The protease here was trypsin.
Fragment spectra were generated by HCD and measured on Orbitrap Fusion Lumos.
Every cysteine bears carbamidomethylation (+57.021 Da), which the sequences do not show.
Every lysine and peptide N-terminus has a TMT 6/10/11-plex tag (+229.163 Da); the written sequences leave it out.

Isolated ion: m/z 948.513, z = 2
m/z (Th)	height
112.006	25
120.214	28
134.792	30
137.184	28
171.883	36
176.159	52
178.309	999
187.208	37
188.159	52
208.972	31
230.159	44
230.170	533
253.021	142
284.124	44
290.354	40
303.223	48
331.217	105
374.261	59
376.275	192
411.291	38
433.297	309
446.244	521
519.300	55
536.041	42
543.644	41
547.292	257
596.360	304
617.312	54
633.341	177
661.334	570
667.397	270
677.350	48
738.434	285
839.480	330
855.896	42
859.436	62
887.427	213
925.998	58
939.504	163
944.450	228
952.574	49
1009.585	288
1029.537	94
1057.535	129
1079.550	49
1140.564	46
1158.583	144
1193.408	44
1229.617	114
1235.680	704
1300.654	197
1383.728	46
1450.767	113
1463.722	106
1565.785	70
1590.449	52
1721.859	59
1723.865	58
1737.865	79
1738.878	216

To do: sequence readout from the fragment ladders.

Given a precursor m/z of 948.513 and a charge of 2+, the neutral mass equals 1895.011 Da.

Here is the y series, read from the C-terminus and starting from water plus a proton (19.018):
y1 376.275: +357.257 = K(+229.16)
y2 433.297: +57.022 = G
y3 596.360: +163.063 = Y
y4 667.397: +71.037 = A
y5 738.434: +71.037 = A
y6 839.480: +101.046 = T
y7 952.574: +113.094 = L/I
y8 1009.585: +57.011 = G
y10 1235.680: +226.095 = a mass that would fit E + P
y12 1450.767: +215.087 = a mass that would fit N + T, or Q + S
y13 1565.785: +115.018 = D
MH+ exceeds the last y ion by 330.23, corresponding to T with the terminal +229.16

Start at 1.007 (a proton) and follow the b series from the N-terminus:
b1 331.217: +330.210 = T with the terminal +229.16
b2 446.244: +115.027 = D
b3 547.292: +101.048 = T
b4 661.334: +114.042 = N
b6 887.427: +226.093 = a mass that would fit E + P
b7 944.450: +57.023 = G
b8 1057.535: +113.085 = L/I
b9 1158.583: +101.048 = T
b10 1229.617: +71.034 = A
b11 1300.654: +71.037 = A
b12 1463.722: +163.068 = Y
Beyond the last b ion, up to the whole peptide (MH+, less water): 414.29 = a mass that would fit G + K(+229.16)

So far the sequence reads TDTN[226.093]GLTAAYGK, with masses in place of the unread parts. L stands for leucine or isoleucine, which have the same mass.

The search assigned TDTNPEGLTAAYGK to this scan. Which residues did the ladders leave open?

Gap 226.093 -> PE (226.095)
Peptide mass: 1895.004 Da (calculated).

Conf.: confident
Identified fragments: y1 = 376.275, y2 = 433.297, y3 = 596.360, y4 = 667.397, y5 = 738.434, y6 = 839.480, y7 = 952.574, y8 = 1009.585, y10 = 1235.680, y12 = 1450.767, y13 = 1565.785, b1 = 331.217, b2 = 446.244, b3 = 547.292, b4 = 661.334, b6 = 887.427, b7 = 944.450, b8 = 1057.535, b9 = 1158.583, b10 = 1229.617, b11 = 1300.654, b12 = 1463.722, b9-H2O = 1140.564, a1 = 303.223, a3 = 519.300, a4 = 633.341, a6 = 859.436, a8 = 1029.537, precursor-H2O(2+) = 939.504, PEG internal = 284.124, intact tag = 230.170